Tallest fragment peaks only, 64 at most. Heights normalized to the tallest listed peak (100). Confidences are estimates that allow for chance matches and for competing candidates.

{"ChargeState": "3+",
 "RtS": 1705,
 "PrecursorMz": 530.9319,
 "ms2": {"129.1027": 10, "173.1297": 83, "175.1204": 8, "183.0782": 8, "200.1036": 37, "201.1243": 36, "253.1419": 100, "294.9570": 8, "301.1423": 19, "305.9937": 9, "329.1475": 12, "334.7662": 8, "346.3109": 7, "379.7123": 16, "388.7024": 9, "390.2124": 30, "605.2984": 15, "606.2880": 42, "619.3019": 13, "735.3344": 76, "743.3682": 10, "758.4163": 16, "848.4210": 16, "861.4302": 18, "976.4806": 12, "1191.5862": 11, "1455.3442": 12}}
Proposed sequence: TVAQSQQLETN[Deamidated]SQR (98%)
Modified residues: deamidation on N11
Mass error: +5.9 ppm
Organism: Homo sapiens
Measured neutral mass: 1589.774 Da
Residues the ladder does not order: T1-V2, A3-Q4, S5-Q6, T10-N11, S12-Q13
Annotated peaks:
173.1297  a2+
175.1204  y1+
200.1036  int AQ
201.1243  b2+
390.2124  y3+
606.2880  y5+
735.3344  y6+
743.3682  b7+
848.4210  y7+
976.4806  y8+
1191.5862  y10+

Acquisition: The sample was sourced from Homo sapiens. Digest: trypsin. Fragmentation | HCD.